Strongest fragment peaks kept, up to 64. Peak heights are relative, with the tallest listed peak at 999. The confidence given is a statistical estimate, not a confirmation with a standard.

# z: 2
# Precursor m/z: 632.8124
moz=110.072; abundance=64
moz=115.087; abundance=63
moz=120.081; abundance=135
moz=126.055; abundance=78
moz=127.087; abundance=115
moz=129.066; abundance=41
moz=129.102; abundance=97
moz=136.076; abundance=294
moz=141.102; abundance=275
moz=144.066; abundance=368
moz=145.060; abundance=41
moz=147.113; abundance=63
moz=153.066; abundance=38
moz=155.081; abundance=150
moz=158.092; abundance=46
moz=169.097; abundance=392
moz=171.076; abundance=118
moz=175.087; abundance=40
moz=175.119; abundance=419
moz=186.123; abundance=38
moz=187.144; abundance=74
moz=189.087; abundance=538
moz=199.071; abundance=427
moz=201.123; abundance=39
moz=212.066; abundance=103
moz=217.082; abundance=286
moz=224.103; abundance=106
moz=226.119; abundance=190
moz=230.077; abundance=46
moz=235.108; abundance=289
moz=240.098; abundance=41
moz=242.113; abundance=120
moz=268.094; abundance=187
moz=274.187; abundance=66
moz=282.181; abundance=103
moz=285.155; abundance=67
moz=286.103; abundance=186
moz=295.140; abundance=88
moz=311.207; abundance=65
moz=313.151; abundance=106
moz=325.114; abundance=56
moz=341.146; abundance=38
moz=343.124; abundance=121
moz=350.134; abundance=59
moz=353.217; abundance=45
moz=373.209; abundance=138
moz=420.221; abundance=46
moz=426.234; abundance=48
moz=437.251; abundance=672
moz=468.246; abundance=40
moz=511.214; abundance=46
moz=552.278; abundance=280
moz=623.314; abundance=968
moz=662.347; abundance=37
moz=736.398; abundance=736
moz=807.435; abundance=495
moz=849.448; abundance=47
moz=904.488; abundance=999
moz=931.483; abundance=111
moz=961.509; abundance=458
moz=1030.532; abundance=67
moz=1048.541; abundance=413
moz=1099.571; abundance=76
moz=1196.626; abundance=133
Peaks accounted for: 175.119: y1 +R; 274.187: y2 +V; 437.251: y3 +Y; 552.278: y4 +D; 623.314: y5 +A; 736.398: y6 +L; 807.435: y7 +A; 904.488: y8 +P; 961.509: y9 +G; 1048.541: y10 +S; 217.082: b2 +DT; 158.092: y1-17; 420.221: y3-17; 1030.532: y10-18; 199.071: b2-18; 286.103: b3-18; 343.124: b4-18; 511.214: b6-18; 189.087: a2; 127.087: internal GP-28; 141.102: internal PA-28; 145.060: internal SG; 155.081: internal GP; 169.097: internal PA; 224.103: internal SGP-18; 226.119: internal GPA; 242.113: internal SGP; 282.181: internal PAL; 313.151: internal SGPA; 350.134: internal ADY; 353.217: internal PALA; 468.246: internal PALAD; 136.076: imm Y
Candidates:
#1 DTSGPALADYVR | 0.99
Elemental formula: C54H85N15O20; Theoretical neutral mass: 1263.6095 Da; Precursor error: +0.6 ppm; Bonds covered: 10 of 11; Stretches of unproven order: D1-T2

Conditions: The study covers Spodoptera frugiperda and Trichoplusia ni. Sample details: strain: Sf21; material: cells; extract: tryptic peptides, high pH reversed-phase prefractionated; method: MaxQuant Andromeda peak list, HCD FTMS. Enzymatic digestion was performed using trypsin. Fragment peaks have been charge-reduced to 1+ wherever their charge could be determined.